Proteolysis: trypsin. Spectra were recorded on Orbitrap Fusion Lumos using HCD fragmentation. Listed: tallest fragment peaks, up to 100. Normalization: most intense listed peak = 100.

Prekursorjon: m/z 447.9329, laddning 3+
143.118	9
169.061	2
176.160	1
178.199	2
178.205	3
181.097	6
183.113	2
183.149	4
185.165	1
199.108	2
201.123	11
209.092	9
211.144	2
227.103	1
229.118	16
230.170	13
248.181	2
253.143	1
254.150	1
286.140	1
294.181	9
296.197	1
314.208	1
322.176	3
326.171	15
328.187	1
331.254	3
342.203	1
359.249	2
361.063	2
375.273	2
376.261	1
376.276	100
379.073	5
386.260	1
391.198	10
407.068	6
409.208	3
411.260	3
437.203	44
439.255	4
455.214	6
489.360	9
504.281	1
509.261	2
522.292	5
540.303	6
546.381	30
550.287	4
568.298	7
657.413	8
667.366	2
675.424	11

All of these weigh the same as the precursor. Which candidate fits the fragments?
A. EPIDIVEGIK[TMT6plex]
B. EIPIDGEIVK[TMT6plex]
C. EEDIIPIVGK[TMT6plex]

A
Matched b and y fragment ions: 8 for A, 2 for B and 1 for C.

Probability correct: 0.99
Ion assignments:
183.149	int. PI-CO
199.108	a2
201.123	int. ID-CO
209.092	b2-H2O
211.144	int. PI
227.103	b2
229.118	int. ID
230.170	tag ion
286.140	int. VEG
322.176	b3-H2O
326.171	int. PID
328.187	int. DIV
342.203	int. IDI
359.249	y1-NH3
376.276	y1
437.203	b4-H2O
439.255	int. PIDI
455.214	b4
489.360	y2
540.303	a5
546.381	y3
550.287	b5-H2O
568.298	b5
657.413	y4-H2O
667.366	b6
675.424	y4